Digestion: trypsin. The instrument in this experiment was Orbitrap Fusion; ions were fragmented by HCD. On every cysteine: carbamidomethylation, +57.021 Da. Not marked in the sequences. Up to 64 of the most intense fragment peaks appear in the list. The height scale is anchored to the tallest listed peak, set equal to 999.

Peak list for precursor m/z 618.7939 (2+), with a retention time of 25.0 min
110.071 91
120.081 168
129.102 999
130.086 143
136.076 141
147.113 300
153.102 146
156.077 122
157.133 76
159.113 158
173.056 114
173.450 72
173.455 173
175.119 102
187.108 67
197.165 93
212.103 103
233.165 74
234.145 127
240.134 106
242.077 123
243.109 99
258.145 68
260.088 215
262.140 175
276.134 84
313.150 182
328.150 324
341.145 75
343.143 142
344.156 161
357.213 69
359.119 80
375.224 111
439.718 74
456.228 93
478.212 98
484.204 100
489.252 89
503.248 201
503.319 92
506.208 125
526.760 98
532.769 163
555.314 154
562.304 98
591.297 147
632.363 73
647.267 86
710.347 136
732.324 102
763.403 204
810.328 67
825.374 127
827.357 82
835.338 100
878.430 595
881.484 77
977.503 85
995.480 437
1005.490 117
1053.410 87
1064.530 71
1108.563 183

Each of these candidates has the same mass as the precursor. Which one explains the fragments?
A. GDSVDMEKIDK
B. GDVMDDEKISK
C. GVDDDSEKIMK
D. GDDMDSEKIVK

Answer: A (GDSVDMEKIDK). Series b and y, matched ions: 14 for A, 5 for B, 1 for C and 4 for D.

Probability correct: 99%
Fragment ions:
147.113 y(1)
262.140 y(2)
375.224 y(3)
503.319 y(4)
632.363 y(5)
763.403 y(6)
878.430 y(7)
439.718 y(7)^2+
977.503 y(8)
489.252 y(8)^2+
1064.530 y(9)
532.769 y(9)^2+
173.056 b(2)
260.088 b(3)
129.102 y(1)-18
130.086 y(1)-17
357.213 y(3)-18
242.077 b(3)-18
341.145 b(4)-18